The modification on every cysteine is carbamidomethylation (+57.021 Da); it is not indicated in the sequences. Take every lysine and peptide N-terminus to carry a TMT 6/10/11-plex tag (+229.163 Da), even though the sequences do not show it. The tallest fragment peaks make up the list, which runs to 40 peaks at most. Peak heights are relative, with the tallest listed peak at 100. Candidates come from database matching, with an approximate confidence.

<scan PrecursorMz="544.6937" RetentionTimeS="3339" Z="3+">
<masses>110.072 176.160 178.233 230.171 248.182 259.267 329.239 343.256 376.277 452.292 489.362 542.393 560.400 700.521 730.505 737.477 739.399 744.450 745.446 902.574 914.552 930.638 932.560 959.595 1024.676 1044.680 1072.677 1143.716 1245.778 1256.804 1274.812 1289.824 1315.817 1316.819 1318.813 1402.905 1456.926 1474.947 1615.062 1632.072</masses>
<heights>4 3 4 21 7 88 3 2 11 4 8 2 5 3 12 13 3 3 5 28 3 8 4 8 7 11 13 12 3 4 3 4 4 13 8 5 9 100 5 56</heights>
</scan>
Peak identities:
230.171	cleaved tag
343.256	b1
376.277	y1
489.362	y2
560.400	y3
700.521	b2
730.505	y5
902.574	b4
914.552	y7-H2O
932.560	y7
959.595	b5
1044.680	a6
1072.677	b6
1143.716	b7
1256.804	b8
1289.824	y8
1632.072	precursor
Proposed sequence: LKSDGLALK
How sure: very high
Modifications: only the fixed ones
Formula: C66[13C]12H137N14[15N]3O19
Precursor error: +0.1 ppm
Protein match: Uncharacterized membrane protein YhaH (yhaH, O07516)
Taxon: Bacillus subtilis
Order not shown by the fragments: S3-D4

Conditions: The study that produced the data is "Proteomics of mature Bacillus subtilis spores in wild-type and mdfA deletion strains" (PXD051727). Organism of origin: Bacillus subtilis PY79. Recorded for this sample: strain: PY79; material: mature spores; extract: high pH reversed-phase peptide fraction; fraction: 7. The digestion used trypsin. What were the spectra measured on? Orbitrap Fusion.